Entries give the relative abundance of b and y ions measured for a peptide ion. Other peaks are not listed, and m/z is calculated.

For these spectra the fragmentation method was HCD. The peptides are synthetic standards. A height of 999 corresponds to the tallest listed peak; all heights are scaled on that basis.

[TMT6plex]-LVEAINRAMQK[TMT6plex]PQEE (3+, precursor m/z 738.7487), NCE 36
148.060;111 (y1)
343.254;999 (b1)
442.323;444 (b2)
502.214;999 (y4)
513.319;333 (b7++)
571.365;666 (b3)
642.402;888 (b4)
678.387;222 (b10++)
730.380;111 (y10++)
755.486;444 (b5)
822.440;444 (y12++)
857.016;222 (b11++)
859.472;333 (y5)
869.529;111 (b6)
886.962;333 (y13++)
936.496;777 (y14++)
987.531;111 (y6)
1189.608;222 (y8)

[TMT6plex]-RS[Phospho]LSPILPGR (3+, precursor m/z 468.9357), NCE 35
165.100;20 (y3++)
175.119;120 (y1)
193.639;110 (b1++)
232.140;10 (y2)
277.138;350 (b2++)
326.711;90 (y6++)
329.193;320 (y3)
333.681;20 (b3++)
377.197;180 (b4++)
386.271;30 (b1)
425.723;10 (b5++)
442.277;999 (y4)
482.265;60 (b6++)
538.807;30 (b7++)
555.361;60 (y5)
652.414;460 (y6)
739.446;60 (y7)
852.530;40 (y8)

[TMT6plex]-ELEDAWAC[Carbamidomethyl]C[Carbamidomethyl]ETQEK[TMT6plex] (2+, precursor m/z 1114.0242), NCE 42
359.213;779 (b1)
376.276;340 (y1)
472.297;270 (b2)
505.318;160 (y2)
601.339;240 (b3)
633.377;90 (y3)
716.366;999 (b4)
734.425;100 (y4)
787.404;360 (b5)
863.467;20 (y5)
973.483;80 (b6)
1023.498;30 (y6)
1044.520;70 (b7)
1183.528;30 (y7)
1204.551;10 (b8)
1254.566;10 (y8)

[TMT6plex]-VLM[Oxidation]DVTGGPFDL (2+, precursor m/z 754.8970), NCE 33
132.102;40 (y1)
247.129;130 (y2)
329.239;110 (b1)
394.197;50 (y3)
442.323;110 (b2)
491.250;360 (y4)
548.271;120 (y5)
589.358;90 (b3)
605.293;50 (y6)
704.385;539 (b4)
706.341;60 (y7)
803.453;539 (b5)
904.501;559 (b6)
961.523;350 (b7)
1018.544;999 (b8)
1262.665;40 (b10)
1377.692;40 (b11)

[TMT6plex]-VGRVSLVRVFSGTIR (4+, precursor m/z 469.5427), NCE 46
175.119;999 (y1)
271.684;200 (b3++)
288.203;100 (y2)
329.239;220 (b1)
364.734;170 (b5++)
366.243;70 (b8+++)
386.260;190 (b2)
389.251;80 (y3)
421.276;230 (b6++)
446.272;250 (y4)
470.811;150 (b7++)
533.304;420 (y5)
574.351;70 (y10++)
617.867;150 (y11++)
667.401;60 (y12++)
680.373;310 (y6)
779.441;150 (y7)

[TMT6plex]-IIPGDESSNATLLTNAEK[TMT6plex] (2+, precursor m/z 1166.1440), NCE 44
343.254;999 (b1)
376.276;250 (y1)
456.338;340 (b2)
505.318;80 (y2)
576.355;80 (y3)
610.413;10 (b4)
690.398;60 (y4)
725.440;80 (b5)
791.446;60 (y5)
854.482;30 (b6)
904.530;40 (y6)
941.514;10 (b7)
1017.614;10 (y7)
1028.546;10 (b8)
1118.662;10 (y8)
1142.589;20 (b9)

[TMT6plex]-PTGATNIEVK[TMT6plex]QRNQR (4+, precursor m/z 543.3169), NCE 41
175.119;999 (y1)
303.178;59 (y2)
386.574;235 (y7+++)
417.220;88 (y3)
428.271;147 (b2)
467.283;88 (y9+++)
485.292;470 (b3)
505.297;29 (y10+++)
538.979;59 (y11+++)
556.329;470 (b4)
579.357;88 (y7++)
615.348;59 (y14+++)
623.363;29 (b13+++)
643.878;147 (y8++)
657.377;264 (b5)
666.049;118 (b14+++)
701.380;88 (y5)
757.442;147 (y10++)
771.420;353 (b6)
807.966;88 (y11++)
843.484;88 (y12++)
871.995;147 (y13++)
922.519;235 (y14++)
1013.547;29 (b8)

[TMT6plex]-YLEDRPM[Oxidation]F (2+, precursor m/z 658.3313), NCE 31
166.086;60 (y1)
313.122;40 (y2)
393.234;340 (b1)
410.174;300 (y3)
453.748;809 (b5++)
502.274;490 (b6++)
506.318;270 (b2)
566.276;310 (y4)
575.792;240 (b7++)
635.360;749 (b3)
681.302;250 (y5)
750.387;999 (b4)
810.345;120 (y6)
906.488;140 (b5)
923.429;220 (y7)

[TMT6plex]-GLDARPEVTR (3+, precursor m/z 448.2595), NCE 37
175.119;170 (y1)
276.167;20 (y2)
287.192;60 (b1)
301.169;110 (y5++)
371.724;50 (b5++)
375.235;100 (y3)
379.219;20 (y6++)
400.276;110 (b2)
414.738;999 (y7++)
472.251;10 (y8++)
484.772;110 (b7++)
504.278;60 (y4)
515.303;729 (b3)
534.306;20 (b8++)
584.830;30 (b9++)
586.340;50 (b4)
601.330;450 (y5)

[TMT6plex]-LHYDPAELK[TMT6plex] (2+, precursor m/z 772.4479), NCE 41
343.254;529 (b1)
376.276;569 (y1)
480.313;430 (b2)
489.360;400 (y2)
618.402;140 (y3)
643.377;100 (b3)
689.440;90 (y4)
758.403;699 (b4)
786.492;999 (y5)
901.519;140 (y6)
1055.536;30 (b7)
1064.583;110 (y7)
1201.641;40 (y8)

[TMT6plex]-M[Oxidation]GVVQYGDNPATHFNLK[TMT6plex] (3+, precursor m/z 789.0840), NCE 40
376.276;899 (y1)
377.206;80 (b1)
434.227;90 (b2)
444.269;170 (y5++)
489.360;509 (y2)
494.793;50 (y6++)
533.295;390 (b3)
578.837;100 (y8++)
603.403;969 (y3)
632.364;350 (b4)
635.859;20 (y9++)
721.883;10 (y11++)
750.471;999 (y4)
760.422;390 (b5)
887.530;310 (y5)
923.486;70 (b6)
980.507;40 (b7)
988.578;160 (y6)
1059.615;60 (y7)
1095.534;70 (b8)
1156.668;70 (y8)
1209.577;90 (b9)
1442.759;10 (y11)

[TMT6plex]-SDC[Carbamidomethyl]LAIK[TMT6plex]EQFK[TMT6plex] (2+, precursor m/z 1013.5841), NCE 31
317.202;180 (b1)
376.276;789 (y1)
432.229;999 (b2)
523.344;380 (y2)
569.355;170 (y5++)
592.260;250 (b3)
623.865;140 (b7++)
651.403;519 (y3)
661.416;210 (y7++)
688.386;200 (b8++)
705.344;330 (b4)
752.416;230 (b9++)
776.381;649 (b5)
780.445;500 (y4)
797.973;969 (y9++)
825.950;250 (b10++)
855.487;180 (y10++)
889.465;490 (b6)
1137.703;679 (y5)
1246.723;330 (b7)
1250.787;280 (y6)
1321.824;380 (y7)
1375.766;460 (b8)
1434.908;90 (y8)
1503.824;120 (b9)
1594.939;320 (y9)
1650.893;170 (b10)